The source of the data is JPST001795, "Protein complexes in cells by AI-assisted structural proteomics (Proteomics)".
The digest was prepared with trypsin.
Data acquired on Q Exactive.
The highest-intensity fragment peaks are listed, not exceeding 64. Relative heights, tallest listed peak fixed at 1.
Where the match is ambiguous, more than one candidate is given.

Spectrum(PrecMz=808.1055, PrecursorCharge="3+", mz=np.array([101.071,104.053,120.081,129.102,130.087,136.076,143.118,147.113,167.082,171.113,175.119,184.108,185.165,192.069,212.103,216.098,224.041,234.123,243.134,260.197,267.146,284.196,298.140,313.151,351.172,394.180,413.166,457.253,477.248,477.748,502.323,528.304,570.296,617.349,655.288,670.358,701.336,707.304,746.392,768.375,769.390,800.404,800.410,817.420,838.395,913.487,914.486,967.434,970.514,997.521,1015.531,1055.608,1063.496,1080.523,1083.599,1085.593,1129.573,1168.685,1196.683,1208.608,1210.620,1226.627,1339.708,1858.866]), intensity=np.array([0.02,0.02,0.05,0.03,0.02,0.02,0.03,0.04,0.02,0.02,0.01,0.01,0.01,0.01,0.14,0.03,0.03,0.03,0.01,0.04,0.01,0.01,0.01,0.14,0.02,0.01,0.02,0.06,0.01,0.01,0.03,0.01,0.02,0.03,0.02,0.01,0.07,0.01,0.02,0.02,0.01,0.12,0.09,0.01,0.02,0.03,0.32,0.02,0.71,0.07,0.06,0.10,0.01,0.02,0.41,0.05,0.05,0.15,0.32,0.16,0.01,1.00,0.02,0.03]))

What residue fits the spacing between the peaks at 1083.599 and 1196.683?
A residue mass of 113.084, that of leucine or isoleucine (L/I), matches the observed gap of 113.084.

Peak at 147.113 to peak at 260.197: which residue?
Observed difference: 113.084. Matching residue: leucine or isoleucine (L/I). Residue mass: 113.084.

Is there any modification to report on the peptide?
None.

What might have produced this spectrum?
RDQGLMVLGIIPNTPAEDLELK
Confidence: high, 99%

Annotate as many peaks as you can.
y1 +K: 147.113
y2 +L: 260.197
y4 +LE: 502.323
y5 +D: 617.349
y6 +E: 746.392
y7 +A: 817.420
y8 +P: 914.486
y9 +T: 1015.531
y10 +N: 1129.573
y11 +P: 1226.627
y12 +I: 1339.708
y12^2: 670.358
b5: 570.296
b6 +M: 701.336
b6^2: 351.172
b7 +V: 800.410
b8 +L: 913.487
b8^2: 457.253
b9 +G: 970.514
b10 +I: 1083.599
b11 +I: 1196.683
y1-H2O: 129.102
y1-NH3: 130.087
y7-NH3: 800.404
y9-H2O: 997.521
y11-H2O: 1208.608
b9-NH3^2: 477.248
a10: 1055.608
a11: 1168.685
internal-GL-CO: 143.118
internal-GL: 171.113
internal-PN-CO: 184.108
internal-PN: 212.103
internal-NT: 216.098
internal-LE: 243.134
internal-LGI: 284.196
internal-PAE: 298.140
internal-PNT: 313.151
internal-PAED: 413.166
internal-PAEDLE: 655.288
imm. Q: 101.071
imm. M: 104.053
b9-NH3^2 iso1: 477.748